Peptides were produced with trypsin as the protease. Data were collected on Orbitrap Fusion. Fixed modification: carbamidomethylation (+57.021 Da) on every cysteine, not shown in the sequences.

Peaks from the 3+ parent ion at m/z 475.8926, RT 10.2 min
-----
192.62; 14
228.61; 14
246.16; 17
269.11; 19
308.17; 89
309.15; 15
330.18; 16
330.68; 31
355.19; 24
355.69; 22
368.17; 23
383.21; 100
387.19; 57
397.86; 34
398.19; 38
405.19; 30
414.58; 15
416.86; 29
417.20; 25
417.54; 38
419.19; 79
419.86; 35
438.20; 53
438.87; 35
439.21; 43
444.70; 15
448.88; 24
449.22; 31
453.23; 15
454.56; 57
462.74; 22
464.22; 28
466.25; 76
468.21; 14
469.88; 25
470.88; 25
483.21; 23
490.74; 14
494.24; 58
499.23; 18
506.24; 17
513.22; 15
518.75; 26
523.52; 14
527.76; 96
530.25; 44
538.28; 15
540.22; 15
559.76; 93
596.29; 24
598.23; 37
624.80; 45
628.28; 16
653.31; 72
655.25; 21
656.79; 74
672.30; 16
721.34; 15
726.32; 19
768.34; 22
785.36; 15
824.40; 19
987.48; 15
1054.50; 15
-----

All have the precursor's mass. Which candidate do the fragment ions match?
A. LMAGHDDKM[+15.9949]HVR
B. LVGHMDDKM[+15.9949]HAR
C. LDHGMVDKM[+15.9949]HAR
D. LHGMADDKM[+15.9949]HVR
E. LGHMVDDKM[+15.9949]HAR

Selected: E, LGHMVDDKM[+15.9949]HAR. The b and y ion matches total 1 for A, 9 for B, 7 for C, 6 for D and 15 for E.

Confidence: 0.99
Ion assignments: y3 383.21, y9-CH4SO²⁺ 527.76, y9²⁺ 559.76, b3 308.17, y10³⁺ 419.19, y4-CH4SO 466.25, y11²⁺ 656.79, b6 653.31, y8²⁺ 494.24, y6²⁺ 387.19, prec-CH4SO³⁺ 454.56, y11³⁺ 438.20, y11-CH4SO²⁺ 624.80, y4 530.25, b4 439.21, prec-H2O³⁺ 469.88, y10-CH4SO²⁺ 596.29, y6-CH4SO²⁺ 355.19, int HMV 368.17, b7 768.34, y7-CH4SO 824.40, y2 246.16, y10²⁺ 628.28, y7²⁺ 444.70, y8 987.48, b5 538.28, y4-NH3 513.22